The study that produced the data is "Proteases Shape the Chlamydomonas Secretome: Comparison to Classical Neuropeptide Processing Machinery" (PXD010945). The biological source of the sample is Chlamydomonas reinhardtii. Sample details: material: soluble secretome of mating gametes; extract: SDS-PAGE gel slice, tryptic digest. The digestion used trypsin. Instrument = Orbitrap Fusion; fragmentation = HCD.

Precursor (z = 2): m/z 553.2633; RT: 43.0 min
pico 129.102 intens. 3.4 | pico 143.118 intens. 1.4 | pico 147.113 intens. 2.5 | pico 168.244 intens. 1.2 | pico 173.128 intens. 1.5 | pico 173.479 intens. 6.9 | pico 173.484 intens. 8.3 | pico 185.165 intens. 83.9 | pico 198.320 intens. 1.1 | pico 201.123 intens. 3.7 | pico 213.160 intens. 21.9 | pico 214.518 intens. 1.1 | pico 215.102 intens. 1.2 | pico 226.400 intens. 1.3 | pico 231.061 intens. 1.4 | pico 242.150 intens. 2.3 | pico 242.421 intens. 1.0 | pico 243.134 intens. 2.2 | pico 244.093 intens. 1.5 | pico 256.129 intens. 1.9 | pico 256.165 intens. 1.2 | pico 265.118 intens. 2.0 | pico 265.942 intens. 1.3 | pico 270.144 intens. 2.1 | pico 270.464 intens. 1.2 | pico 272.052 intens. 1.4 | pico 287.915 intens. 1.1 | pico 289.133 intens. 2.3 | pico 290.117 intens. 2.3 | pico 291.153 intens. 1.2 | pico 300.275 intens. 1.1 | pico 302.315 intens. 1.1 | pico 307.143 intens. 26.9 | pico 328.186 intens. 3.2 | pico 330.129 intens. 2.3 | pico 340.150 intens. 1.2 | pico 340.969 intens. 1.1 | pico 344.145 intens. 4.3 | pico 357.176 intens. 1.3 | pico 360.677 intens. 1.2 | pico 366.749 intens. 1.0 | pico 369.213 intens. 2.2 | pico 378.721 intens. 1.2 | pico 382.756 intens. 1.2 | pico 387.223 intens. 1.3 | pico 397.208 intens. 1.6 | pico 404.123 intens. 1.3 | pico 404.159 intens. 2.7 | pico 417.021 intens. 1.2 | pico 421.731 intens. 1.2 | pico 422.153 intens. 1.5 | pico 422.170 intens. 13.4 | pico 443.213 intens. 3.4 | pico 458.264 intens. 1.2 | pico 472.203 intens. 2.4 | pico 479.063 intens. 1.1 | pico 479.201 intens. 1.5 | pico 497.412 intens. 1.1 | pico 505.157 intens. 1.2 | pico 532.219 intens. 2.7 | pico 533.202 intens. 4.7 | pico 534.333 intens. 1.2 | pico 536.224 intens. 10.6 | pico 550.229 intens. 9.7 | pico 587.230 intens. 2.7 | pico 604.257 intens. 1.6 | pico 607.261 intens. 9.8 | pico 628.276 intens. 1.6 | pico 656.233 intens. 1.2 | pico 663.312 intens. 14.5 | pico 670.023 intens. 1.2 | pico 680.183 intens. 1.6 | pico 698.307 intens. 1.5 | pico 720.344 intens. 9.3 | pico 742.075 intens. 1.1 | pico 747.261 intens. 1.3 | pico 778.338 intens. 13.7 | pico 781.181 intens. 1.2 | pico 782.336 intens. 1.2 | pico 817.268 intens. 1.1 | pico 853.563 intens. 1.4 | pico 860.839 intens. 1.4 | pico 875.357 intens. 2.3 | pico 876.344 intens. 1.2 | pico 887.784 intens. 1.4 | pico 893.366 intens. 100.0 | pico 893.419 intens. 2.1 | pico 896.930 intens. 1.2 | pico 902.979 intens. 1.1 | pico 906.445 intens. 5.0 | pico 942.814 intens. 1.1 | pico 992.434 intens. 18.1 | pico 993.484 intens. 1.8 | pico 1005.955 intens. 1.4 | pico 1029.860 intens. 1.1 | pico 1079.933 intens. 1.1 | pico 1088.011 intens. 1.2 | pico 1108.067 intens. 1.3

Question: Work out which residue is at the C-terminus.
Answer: Lysine, written K.

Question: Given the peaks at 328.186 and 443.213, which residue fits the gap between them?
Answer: The spacing of 115.027 matches aspartate (D), whose residue mass is 115.027.

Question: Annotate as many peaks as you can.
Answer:
129.102 y1-H2O
147.113 y1
185.165 a2
213.160 b2
215.102 internal-VD
231.061 internal-DD
242.150 internal-LQ
244.093 internal-QD
289.133 y2-H2O
290.117 y2-NH3
307.143 y2
328.186 b3
330.129 internal-VDD
344.145 internal-DDL
357.176 internal-DLQ
404.123 internal-QDC[Carbamidomethyl]
404.159 y3-H2O
422.170 y3
443.213 b4
472.203 internal-DDLQ
532.219 y4-H2O
533.202 y4-NH3
550.229 y4
663.312 y5
778.338 y6
875.357 y7-H2O
876.344 y7-NH3
893.366 y7
992.434 y8

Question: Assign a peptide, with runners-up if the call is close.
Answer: LVDDLQDC[Carbamidomethyl]K
Conf.: secure, 99%
Apparently also in the isolation window: ISSVLAGGSC[Carbamidomethyl]R (2+, m/z 553.79): b2 201.123, b4 387.223, y4 479.201, y5 536.224, y6 607.261, y7 720.344, y9 906.445